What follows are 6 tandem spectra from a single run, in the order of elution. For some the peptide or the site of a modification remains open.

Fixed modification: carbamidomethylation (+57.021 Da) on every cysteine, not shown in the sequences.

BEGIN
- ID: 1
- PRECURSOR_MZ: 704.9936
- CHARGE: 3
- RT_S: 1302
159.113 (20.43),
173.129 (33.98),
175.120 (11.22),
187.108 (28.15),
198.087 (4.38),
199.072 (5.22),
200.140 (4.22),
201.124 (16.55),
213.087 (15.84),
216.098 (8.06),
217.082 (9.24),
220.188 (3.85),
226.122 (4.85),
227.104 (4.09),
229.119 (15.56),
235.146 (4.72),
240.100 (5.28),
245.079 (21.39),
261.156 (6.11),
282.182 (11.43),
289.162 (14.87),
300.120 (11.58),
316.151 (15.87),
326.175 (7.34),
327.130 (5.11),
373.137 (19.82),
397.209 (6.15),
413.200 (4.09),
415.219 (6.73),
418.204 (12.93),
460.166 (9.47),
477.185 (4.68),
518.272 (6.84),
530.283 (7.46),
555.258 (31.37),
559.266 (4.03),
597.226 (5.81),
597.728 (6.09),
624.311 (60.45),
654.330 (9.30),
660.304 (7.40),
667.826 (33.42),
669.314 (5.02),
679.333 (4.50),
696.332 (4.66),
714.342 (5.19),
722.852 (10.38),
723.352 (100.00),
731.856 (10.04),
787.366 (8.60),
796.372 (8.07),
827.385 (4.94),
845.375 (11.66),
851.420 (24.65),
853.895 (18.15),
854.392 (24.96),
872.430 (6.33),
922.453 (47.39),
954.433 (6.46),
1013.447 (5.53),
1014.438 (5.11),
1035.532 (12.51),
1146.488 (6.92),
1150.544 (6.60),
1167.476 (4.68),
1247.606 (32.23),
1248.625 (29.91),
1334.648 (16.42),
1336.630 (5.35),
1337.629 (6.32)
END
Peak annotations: no ion series assigned
Proposed sequence: no reliable match

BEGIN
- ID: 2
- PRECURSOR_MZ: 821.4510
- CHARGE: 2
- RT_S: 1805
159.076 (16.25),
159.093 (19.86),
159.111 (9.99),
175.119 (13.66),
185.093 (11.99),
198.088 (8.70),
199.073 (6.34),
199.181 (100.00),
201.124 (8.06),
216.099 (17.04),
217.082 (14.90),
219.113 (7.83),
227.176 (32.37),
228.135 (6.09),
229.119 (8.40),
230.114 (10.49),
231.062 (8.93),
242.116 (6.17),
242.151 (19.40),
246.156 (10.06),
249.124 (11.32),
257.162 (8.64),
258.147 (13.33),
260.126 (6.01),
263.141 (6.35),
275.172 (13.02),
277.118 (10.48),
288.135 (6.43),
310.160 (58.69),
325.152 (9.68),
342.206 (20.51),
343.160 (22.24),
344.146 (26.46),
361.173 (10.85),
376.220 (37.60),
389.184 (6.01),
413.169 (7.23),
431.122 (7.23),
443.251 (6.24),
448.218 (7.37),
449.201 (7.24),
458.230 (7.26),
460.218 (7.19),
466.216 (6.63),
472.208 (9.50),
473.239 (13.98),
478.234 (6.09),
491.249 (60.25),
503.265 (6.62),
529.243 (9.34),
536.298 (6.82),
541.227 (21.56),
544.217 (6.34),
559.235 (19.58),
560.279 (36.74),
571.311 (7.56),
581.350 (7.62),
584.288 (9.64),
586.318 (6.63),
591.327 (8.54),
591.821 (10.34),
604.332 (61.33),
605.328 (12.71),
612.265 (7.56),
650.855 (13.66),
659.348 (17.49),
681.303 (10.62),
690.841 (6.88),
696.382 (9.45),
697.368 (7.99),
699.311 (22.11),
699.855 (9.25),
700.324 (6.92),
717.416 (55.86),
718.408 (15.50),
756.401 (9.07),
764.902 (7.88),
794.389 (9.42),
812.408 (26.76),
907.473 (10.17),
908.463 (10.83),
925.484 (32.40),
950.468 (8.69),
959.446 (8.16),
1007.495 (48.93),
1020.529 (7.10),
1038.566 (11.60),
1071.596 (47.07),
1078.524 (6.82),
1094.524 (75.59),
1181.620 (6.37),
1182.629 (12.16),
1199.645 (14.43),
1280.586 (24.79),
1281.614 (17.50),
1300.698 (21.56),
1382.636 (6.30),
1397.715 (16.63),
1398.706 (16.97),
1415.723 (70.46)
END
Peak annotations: no ion series assigned
Proposed sequence: unidentified

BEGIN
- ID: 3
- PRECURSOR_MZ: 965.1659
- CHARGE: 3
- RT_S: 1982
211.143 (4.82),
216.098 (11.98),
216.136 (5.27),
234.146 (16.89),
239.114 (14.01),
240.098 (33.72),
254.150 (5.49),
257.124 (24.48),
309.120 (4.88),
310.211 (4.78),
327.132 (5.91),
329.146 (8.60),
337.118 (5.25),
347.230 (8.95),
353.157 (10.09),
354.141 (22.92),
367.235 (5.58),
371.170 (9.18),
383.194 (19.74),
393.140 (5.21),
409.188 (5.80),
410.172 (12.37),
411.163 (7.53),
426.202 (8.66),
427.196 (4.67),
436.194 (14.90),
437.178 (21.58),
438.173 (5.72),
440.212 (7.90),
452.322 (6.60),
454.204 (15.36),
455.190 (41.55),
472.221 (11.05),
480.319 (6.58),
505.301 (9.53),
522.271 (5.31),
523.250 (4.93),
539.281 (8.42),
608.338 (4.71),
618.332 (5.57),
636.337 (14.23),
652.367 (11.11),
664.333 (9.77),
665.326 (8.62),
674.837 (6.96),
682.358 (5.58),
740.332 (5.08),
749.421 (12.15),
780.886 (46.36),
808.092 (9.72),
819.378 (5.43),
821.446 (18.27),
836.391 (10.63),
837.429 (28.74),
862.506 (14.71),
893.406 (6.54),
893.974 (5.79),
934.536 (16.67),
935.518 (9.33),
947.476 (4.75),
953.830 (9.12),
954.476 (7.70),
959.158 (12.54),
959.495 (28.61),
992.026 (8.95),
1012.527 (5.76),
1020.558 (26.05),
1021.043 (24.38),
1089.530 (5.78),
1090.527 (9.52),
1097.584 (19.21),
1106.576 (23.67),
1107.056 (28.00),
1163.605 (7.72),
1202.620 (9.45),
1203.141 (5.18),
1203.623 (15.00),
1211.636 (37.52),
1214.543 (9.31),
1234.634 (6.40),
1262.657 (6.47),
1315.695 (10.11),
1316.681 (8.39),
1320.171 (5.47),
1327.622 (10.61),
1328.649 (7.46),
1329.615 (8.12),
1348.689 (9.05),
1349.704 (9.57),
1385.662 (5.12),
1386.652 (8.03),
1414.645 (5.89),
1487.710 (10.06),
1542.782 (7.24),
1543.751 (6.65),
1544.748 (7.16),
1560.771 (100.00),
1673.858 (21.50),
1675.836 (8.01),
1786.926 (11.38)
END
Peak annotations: no ion series assigned
Proposed sequence: unidentified

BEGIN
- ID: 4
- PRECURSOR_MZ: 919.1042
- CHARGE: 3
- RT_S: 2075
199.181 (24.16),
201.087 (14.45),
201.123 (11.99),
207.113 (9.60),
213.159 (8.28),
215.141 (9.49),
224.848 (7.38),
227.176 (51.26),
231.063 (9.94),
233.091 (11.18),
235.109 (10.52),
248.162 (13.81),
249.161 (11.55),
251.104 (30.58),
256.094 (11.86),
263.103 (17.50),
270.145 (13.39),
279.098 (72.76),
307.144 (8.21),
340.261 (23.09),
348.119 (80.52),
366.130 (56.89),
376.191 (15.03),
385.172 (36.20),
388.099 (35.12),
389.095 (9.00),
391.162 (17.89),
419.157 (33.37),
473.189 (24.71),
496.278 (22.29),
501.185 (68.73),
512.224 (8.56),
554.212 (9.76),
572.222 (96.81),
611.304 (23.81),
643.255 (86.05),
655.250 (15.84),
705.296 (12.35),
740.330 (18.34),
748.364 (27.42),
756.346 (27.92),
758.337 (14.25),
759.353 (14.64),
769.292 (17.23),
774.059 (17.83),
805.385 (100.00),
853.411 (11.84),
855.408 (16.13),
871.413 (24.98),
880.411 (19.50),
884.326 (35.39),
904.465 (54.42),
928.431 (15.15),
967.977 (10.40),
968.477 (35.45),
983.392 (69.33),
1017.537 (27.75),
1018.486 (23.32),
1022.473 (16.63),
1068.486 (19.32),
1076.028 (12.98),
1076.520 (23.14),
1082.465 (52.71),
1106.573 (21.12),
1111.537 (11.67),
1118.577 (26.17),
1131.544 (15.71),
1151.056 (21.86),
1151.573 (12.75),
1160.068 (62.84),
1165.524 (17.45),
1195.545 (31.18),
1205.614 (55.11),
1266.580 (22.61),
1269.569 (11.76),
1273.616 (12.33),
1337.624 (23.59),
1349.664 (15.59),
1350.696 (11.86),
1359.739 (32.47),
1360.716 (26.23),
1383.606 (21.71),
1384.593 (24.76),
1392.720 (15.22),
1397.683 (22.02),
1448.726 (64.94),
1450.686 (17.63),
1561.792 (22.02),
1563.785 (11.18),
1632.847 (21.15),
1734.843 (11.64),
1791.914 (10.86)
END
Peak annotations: no ion series assigned
Proposed sequence: unknown

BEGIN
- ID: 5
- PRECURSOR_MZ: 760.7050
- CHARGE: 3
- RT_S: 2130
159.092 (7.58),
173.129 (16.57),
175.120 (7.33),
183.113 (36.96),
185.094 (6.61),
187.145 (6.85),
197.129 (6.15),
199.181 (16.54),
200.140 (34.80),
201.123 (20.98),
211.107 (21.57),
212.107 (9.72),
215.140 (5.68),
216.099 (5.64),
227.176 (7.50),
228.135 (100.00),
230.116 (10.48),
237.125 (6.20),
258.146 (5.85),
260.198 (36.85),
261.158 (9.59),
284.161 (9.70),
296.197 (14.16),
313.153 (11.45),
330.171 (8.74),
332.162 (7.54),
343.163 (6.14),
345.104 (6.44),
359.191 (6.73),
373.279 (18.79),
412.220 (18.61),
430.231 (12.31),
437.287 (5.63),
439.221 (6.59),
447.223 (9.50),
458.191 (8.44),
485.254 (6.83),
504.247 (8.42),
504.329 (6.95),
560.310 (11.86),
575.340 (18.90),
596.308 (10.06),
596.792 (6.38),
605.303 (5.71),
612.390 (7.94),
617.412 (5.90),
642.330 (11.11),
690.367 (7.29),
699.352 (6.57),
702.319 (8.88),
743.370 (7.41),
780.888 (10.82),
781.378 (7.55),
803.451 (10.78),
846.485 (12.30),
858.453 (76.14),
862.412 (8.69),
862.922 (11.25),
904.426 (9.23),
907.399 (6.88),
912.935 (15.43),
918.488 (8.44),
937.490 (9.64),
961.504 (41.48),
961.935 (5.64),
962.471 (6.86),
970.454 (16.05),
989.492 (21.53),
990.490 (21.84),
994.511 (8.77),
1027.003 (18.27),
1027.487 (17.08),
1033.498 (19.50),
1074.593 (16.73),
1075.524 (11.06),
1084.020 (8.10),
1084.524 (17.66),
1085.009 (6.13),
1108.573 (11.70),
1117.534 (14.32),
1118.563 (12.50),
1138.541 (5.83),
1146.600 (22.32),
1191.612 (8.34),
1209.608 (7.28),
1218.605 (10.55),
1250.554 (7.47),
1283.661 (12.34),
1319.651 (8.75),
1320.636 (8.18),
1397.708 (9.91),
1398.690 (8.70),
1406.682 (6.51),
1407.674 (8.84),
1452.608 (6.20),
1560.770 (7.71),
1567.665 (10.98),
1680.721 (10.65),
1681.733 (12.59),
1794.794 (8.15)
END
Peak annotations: no ion series assigned
Proposed sequence: unknown
Seems to contain ions of: ISTTQMPLYYFR, charge 2, m/z 760.38; its peaks: 175.12 [y1], 201.12 [b2], 485.25 [y3], 858.45 [y6], 989.49 [y7], 1218.61 [y9], 1319.65 [y10], 1406.68 [y11]

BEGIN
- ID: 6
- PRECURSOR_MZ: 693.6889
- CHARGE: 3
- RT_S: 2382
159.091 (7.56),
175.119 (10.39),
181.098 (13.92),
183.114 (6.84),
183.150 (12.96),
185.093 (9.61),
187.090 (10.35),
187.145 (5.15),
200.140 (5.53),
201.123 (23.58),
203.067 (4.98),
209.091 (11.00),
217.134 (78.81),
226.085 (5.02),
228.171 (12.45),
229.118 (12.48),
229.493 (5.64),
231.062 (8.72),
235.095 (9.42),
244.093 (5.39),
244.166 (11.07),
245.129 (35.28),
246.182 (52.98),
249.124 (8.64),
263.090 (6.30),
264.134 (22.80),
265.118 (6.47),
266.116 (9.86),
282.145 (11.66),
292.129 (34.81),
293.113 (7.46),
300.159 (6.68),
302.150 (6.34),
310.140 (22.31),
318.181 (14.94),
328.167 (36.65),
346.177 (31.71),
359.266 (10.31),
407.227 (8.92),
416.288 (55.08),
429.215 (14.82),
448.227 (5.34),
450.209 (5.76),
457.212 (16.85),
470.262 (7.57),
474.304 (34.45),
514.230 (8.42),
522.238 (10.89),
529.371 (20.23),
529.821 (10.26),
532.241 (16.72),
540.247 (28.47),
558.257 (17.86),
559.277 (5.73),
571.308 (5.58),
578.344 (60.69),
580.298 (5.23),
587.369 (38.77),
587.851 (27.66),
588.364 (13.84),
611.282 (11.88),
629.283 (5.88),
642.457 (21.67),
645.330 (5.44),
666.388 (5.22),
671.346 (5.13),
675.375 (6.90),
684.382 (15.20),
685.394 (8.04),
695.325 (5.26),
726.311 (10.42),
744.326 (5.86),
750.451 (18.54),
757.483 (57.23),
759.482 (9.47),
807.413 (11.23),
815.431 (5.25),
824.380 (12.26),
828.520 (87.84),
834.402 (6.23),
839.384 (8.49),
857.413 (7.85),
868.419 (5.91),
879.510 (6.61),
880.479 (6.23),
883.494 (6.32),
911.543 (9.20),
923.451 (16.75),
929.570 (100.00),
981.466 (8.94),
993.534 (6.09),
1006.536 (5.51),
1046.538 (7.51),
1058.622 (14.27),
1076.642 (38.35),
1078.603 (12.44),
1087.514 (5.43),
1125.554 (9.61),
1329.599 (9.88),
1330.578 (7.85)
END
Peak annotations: 175.12 [y1 +R], 474.30 [y4 +SVL], 750.45 [y6 +YI], 993.53 [y8 +NE], 231.06 [b2 +DD], 824.38 [b7], 923.45 [b8 +V], 1329.60 [b11 +YNE], 203.07 [a2]
Proposed sequence: DDITLHEVYNEYISVLR - 90%
Calculated mass: 2078.0320 Da

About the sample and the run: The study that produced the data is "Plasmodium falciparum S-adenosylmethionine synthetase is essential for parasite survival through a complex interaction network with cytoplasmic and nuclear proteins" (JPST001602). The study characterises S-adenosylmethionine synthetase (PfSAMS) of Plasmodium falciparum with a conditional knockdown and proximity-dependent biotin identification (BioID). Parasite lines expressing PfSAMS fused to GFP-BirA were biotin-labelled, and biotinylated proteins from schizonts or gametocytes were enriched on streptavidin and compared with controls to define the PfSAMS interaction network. The enzyme used for digestion was trypsin. Fragmentation = HCD.